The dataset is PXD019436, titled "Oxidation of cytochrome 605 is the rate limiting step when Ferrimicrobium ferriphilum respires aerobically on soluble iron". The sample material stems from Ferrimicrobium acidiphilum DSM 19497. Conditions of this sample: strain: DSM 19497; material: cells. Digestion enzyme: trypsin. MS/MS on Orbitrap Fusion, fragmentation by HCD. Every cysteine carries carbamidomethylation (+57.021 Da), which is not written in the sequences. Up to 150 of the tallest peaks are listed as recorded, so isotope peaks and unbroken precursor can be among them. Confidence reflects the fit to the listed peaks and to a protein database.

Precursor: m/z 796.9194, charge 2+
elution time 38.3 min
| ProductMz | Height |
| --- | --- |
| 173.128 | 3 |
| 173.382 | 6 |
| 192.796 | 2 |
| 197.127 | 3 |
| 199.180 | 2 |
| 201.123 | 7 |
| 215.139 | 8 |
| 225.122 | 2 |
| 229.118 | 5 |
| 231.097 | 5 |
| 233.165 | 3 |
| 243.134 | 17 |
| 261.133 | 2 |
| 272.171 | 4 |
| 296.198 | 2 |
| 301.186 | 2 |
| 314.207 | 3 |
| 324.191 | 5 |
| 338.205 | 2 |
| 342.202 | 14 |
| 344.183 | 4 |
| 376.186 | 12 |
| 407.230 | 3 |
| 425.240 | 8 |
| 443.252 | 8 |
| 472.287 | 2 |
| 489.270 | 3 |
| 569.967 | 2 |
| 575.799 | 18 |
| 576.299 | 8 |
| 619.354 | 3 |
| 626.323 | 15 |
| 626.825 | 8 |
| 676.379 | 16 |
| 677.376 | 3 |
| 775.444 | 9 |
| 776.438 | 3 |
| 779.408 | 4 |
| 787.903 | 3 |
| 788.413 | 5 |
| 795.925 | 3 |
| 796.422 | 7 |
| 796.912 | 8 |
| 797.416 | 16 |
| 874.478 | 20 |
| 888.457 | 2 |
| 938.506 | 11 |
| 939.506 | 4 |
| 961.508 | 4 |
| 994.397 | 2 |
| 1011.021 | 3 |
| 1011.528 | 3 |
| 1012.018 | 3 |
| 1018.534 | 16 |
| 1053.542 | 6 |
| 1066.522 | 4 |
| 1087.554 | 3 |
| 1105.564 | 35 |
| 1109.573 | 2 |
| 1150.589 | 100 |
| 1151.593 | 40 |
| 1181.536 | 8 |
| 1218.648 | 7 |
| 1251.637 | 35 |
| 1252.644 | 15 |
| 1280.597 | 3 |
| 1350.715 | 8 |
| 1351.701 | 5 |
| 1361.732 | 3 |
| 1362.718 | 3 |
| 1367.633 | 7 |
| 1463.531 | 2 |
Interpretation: ELVTPDYVGFSIPR
Estimated confidence: confident
Modified residues: none; Monoisotopic mass: 1591.8246 Da; Precursor error: -0.2 ppm; Intensity explained: 62%; Cleavages seen: 10 of 13; From protein: Hypoxanthine phosphoribosyltransferase (hpt, A0A0D8FUN1); Protein positions: 141-154; Organism: Ferrimicrobium acidiphilum
Marked peaks: 173.128 int(VT-28) | 201.123 int(VT) | 215.139 a2 | 225.122 b2-18 | 243.134 b2 | 272.171 y2 | 314.207 a3 | 324.191 b3-18 | 342.202 b3 | 425.240 b4-18 | 443.252 b4 | 472.287 y4 | 575.799 y10(2+) | 576.299 y10(2+) M+1 | 619.354 y5 | 626.323 y11(2+) | 626.825 y11(2+) M+1 | 676.379 y6 | 775.444 y7 | 787.903 precursor-18(2+) | 788.413 precursor-17(2+) | 938.506 y8 | 939.506 y8 M+1 | 1053.542 y9 | 1150.589 y10 | 1151.593 y10 M+1 | 1251.637 y11 | 1252.644 y11 M+1 | 1350.715 y12